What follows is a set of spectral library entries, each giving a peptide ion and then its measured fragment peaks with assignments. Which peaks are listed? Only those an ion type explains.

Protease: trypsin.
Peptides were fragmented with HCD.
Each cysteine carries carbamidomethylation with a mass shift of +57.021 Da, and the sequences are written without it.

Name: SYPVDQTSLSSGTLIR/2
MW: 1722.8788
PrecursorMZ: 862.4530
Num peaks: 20
101.07 178 Q immonium
136.08 264 Y immonium
175.12 418 y1+
223.11 243 a2+
312.16 283 PVD internal
444.21 852 VDQT internal
559.35 117 y5+
646.39 129 y6+
690.31 999 b6+
728.89 143 y14-NH3++
733.42 252 y7+
737.40 347 y14++
737.90 388 y14++ 13C
933.53 267 y9+
1034.58 249 y10+
1162.63 189 y11+
1277.66 476 y12+
1376.74 145 y13+
1473.77 135 y14+
1474.78 140 y14+ 13C
Posterior probability: 90%

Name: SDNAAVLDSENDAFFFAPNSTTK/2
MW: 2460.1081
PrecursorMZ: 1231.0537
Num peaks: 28
147.11 50 y1+
186.09 47 NA internal
257.12 61 NAA internal
317.11 84 b3+
349.21 60 y3+
356.19 47 NAAV internal
360.15 42 a4+
388.15 192 b4+
441.17 108 b5-H2O+
442.15 204 b5-NH3+
459.18 334 b5+
530.26 51 a6+
540.24 80 b6-H2O+
541.23 132 b6-NH3+
558.25 165 b6+
630.31 48 y6-NH3+
647.34 999 y6+
654.31 76 b7-NH3+
671.34 70 b7+
718.37 463 y7+
786.34 48 y14-NH3++
865.44 231 y8+
1012.51 287 y9+
1159.58 161 y10+
1459.67 76 y13+
1675.74 111 y15+
1790.77 125 y16+
1903.87 174 y17+
Posterior probability: 99%

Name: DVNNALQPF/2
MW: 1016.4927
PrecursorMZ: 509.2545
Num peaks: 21
101.07 53 Q immonium
120.08 92 F immonium
166.09 68 y1+
186.09 19 NA internal
187.11 204 a2+
201.10 12 NN-CO internal
214.12 12 VN internal
215.10 50 b2+
229.09 86 NN internal
263.14 999 y2+
299.17 19 NAL internal
300.13 138 NNA internal
329.14 26 b3+
373.19 49 y3-H2O+
413.21 32 NNAL internal
426.16 20 b4-NH3+
443.19 39 b4+
497.20 52 b5-NH3+
514.22 232 b5+
610.28 36 b6-NH3+
627.31 28 b6+
Posterior probability: 99%